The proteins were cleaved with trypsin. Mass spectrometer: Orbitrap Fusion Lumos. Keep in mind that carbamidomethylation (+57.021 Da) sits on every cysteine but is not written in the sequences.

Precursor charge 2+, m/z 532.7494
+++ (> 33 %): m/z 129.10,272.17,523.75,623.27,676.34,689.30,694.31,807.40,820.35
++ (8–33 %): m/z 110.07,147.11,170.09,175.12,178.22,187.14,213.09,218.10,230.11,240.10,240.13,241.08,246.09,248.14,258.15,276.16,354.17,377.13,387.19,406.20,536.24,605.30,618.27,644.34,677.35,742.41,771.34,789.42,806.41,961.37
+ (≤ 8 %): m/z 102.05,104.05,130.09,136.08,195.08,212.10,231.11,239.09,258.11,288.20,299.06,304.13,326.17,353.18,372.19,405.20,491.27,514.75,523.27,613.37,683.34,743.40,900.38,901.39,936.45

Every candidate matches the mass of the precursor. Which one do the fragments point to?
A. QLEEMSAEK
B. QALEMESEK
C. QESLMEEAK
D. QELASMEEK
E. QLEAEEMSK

The answer is D, QELASMEEK.

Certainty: 0.99
Fragment ions: precursor-18^2+ (523.75) | y5 (623.27) | y7 (807.40) | y6 (694.31) | y1-18 (129.10) | b3-17 (354.17) | y2 (276.16) | y1 (147.11) | b2-18 (240.10) | y4 (536.24) | y3-18 (387.19) | b7-18 (771.34) | a2 (230.11) | y2-18 (258.15) | b2-17 (241.08) | y3 (405.20) | b3-18 (353.18) | imm M (104.05) | y1-17 (130.09) | imm E (102.05) | y8 (936.45) | b8-18 (900.38) | b2 (258.11)
Probable second peptide in the scan: NMMAACDPR (2+), giving y1 (175.12) | b2 (246.09) | y2 (272.17) | b3 (377.13) | y5 (618.27) | y6 (689.30) | y7 (820.35)